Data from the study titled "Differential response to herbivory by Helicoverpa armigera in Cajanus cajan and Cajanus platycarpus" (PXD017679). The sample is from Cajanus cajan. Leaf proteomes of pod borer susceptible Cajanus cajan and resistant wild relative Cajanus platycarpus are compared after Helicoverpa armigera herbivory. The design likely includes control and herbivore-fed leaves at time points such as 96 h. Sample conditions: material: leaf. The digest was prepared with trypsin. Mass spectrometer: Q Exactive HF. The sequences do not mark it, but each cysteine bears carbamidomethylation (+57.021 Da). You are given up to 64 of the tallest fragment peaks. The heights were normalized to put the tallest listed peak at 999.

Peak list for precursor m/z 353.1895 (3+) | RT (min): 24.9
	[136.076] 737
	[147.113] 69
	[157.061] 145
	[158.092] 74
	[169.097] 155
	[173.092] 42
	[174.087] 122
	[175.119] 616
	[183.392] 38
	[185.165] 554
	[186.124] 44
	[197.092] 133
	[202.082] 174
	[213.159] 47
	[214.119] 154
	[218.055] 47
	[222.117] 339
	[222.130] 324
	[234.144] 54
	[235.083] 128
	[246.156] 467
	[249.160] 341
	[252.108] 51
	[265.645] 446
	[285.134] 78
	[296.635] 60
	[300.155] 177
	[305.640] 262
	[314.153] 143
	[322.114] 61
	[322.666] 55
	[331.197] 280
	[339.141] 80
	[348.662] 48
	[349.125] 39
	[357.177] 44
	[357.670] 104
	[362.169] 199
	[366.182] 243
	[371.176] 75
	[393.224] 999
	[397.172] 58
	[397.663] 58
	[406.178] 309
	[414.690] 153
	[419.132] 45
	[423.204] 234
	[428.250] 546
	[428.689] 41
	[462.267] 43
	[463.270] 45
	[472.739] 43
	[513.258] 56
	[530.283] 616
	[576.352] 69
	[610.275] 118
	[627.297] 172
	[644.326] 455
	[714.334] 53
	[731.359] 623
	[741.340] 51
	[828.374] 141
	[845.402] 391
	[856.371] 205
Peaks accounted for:
158.09: y1-17
174.09: NS-28 internal
175.12: y1
185.17: a2
186.12: VN-28 internal
202.08: NS internal
213.16: b2
214.12: VN internal
246.16: y2
252.11: NH internal
265.65: y4^2+
285.13: HF internal
314.15: y5-17^2+
322.67: y5^2+
339.14: SNH internal
357.18: y6-18^2+
357.67: y6-17^2+
366.18: y6^2+
393.22: y3
414.69: y7-17^2+
423.20: y7^2+
472.74: y8^2+
513.26: y4-17
530.28: y4
627.30: y5-17
644.33: y5
714.33: y6-17
731.36: y6
828.37: y7-17
845.40: y7
Best hit: IVNSNHFAR
Probability correct: 0.99
Chemical formula: C46H72N16O13
Calculated monoisotopic mass: 1056.5465 Da
Mass error: +0.2 ppm
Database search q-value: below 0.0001
Residues whose order the peaks leave open: none